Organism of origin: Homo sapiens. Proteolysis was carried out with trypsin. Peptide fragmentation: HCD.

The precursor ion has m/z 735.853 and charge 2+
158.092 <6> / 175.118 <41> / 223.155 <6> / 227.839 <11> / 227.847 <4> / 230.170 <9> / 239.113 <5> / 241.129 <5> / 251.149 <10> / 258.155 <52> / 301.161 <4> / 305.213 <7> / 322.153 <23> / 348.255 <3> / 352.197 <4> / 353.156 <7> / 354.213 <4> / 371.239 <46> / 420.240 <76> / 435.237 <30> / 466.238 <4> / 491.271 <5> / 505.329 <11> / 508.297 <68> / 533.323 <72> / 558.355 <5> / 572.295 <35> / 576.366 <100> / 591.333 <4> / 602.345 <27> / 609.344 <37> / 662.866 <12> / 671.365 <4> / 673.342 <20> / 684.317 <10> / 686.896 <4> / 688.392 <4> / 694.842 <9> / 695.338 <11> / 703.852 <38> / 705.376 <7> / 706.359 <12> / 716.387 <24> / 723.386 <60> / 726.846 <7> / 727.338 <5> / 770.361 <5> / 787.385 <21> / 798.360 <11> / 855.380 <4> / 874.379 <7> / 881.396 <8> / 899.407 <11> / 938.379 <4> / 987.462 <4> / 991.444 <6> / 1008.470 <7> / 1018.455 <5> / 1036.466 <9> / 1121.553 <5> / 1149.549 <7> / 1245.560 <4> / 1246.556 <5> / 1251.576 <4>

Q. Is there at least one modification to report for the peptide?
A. Yes, it is modified: a TMTpro tag on the N-terminus, trioxidation on C3 and oxidation on M8.

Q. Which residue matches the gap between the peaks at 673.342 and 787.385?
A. The step is 114.043; asparagine (N) has residue mass 114.043 and matches it.

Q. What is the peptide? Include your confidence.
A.
* [+304.2071]-DLC[+47.9847]NTHLM[+15.9949]R: 90%

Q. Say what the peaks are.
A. {"158.092": "y1-NH3", "175.118": "y1", "258.155": "y2-CH4SO", "305.213": "tag ion", "322.153": "y2", "352.197": "THL internal", "353.156": "NTH internal", "371.239": "y3-CH4SO", "420.240": "b1", "435.237": "y3", "466.238": "NTHL internal", "505.329": "a2", "508.297": "y4-CH4SO", "533.323": "b2", "572.295": "y4", "609.344": "y5-CH4SO", "673.342": "y5", "684.317": "b3", "703.852": "prec-CH4SO++", "723.386": "y6-CH4SO", "726.846": "prec-H2O++", "727.338": "prec-NH3++", "770.361": "y6-NH3", "787.385": "y6", "798.360": "b4", "874.379": "y7-CH4SO", "881.396": "b5-H2O", "899.407": "b5", "938.379": "y7", "987.462": "y8-CH4SO", "1008.470": "a6", "1018.455": "b6-H2O", "1036.466": "b6", "1121.553": "a7", "1149.549": "b7"}